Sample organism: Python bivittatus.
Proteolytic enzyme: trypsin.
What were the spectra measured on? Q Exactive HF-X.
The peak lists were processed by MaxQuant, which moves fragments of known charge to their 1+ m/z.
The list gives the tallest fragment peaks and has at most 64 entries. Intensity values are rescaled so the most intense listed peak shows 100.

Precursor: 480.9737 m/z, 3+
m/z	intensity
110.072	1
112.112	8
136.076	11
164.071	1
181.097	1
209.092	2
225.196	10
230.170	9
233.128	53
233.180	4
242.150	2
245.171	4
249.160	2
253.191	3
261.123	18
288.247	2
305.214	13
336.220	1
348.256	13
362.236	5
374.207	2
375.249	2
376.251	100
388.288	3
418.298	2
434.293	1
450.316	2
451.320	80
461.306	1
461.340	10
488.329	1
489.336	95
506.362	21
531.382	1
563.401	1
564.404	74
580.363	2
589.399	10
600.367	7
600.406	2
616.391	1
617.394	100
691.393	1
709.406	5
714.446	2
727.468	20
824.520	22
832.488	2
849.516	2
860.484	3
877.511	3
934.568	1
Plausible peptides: {"(+304.21)-AIQPYLK(+304.21)": "60%", "(+304.21)-ALQPYIK(+304.21)": "35%"}
Measured neutral mass: 1439.899 Da
Annotated peaks (top candidate): {"y1": 451.320, "y2": 564.404, "y3": 727.468, "y4": 824.520, "b1": 376.251, "b2": 489.336, "b3": 617.394, "b4": 714.446, "b5": 877.511, "y1-NH3": 434.293, "b3-NH3": 600.367, "b5-NH3": 860.484, "a1": 348.256, "a2": 461.340, "a3": 589.399, "a5": 849.516, "internal PY-CO": 233.128, "internal IQ": 242.150, "internal PY": 261.123, "internal PYL": 374.207, "immonium Y": 136.076, "tag ion": 305.214}